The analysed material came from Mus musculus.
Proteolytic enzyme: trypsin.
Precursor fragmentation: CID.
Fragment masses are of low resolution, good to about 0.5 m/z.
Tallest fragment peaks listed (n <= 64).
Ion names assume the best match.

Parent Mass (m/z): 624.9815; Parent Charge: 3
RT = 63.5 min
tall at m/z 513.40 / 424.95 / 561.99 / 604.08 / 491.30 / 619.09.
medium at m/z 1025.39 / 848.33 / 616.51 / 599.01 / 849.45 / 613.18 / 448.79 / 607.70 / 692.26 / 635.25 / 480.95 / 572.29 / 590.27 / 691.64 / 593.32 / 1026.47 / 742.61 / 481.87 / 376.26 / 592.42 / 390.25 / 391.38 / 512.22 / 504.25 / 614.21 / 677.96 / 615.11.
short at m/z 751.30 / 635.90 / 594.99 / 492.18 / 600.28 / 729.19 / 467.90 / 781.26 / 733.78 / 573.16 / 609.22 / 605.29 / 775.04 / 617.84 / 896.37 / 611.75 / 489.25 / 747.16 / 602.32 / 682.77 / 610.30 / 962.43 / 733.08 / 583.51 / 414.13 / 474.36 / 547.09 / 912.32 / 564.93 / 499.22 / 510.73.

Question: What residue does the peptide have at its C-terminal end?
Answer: Arginine (R).

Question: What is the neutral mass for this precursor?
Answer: First m/z − 1.00728, then × 3: 1871.923 Da.

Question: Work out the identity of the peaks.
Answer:
y6 2+	376.26
y3	390.25
y7 2+	424.95
b6 2+	448.79
y8 2+	489.25
y4	491.30
y4 13C	492.18
b7-H2O 2+	504.25
b7 2+	513.40
b8 2+	561.99
y5	604.08
parent-H2O 3+	619.09
b9 2+	635.25
b10 2+	692.26
b11 2+	742.61
y6	751.30
b5	781.26
y7	848.33
b6	896.37
b7	1025.39
b7 13C	1026.47

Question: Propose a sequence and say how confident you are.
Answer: (+229.16)-HLDGEDEPFITTNR (confident)

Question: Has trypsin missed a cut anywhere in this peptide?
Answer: None were missed.

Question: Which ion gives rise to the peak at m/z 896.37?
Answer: m/z 896.37 is due to b6, that is, the first 6 residues (HLDGED), charge 1+.

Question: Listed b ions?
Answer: b5, b6, b7, b8, b9, b10 and b11.